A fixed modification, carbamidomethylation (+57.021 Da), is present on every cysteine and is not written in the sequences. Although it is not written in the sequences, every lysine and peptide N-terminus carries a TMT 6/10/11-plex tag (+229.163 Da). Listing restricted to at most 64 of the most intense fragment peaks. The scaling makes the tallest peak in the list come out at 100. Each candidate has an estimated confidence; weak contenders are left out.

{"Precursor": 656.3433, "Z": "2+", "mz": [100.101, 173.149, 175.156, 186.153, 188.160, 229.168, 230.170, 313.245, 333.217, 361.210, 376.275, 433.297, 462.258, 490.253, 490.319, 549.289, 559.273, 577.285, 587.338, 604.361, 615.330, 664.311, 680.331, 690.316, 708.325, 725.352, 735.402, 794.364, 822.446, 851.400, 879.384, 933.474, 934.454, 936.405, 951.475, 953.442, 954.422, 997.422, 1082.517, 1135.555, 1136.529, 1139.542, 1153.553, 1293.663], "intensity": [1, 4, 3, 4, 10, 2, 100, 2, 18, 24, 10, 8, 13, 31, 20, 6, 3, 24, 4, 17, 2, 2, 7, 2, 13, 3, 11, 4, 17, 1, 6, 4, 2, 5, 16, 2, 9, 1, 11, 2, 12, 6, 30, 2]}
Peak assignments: 230.170 [intact tag], 333.217 [a1+], 361.210 [b1+], 376.275 [y1+], 433.297 [y2+], 462.258 [a2+], 490.253 [b2+], 490.319 [y3+], 549.289 [a3+], 559.273 [b3-H2O+], 577.285 [b3+], 587.338 [y4-NH3+], 604.361 [y4+], 680.331 [a4+], 690.316 [b4-H2O+], 708.325 [b4+], 735.402 [y5+], 851.400 [a6+], 879.384 [b6+], 933.474 [y7-H2O+], 934.454 [y7-NH3+], 936.405 [b7+], 951.475 [y7+]
Best match: MESMNGGK (0.99)
Mods: only the fixed ones | Calculated mass: 1310.6728 Da | Cleavages seen: 7 of 7 | Species: Homo sapiens | Observed mass: 1310.672 Da

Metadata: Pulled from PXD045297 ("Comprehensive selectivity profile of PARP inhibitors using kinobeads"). The sample comes from Homo sapiens. Recorded for this sample: material: lysate mix of HEK293, K-562, HepG2 cells and placenta; method: kinobeads pull-down, TMT labelled. The proteins underwent trypsin digestion.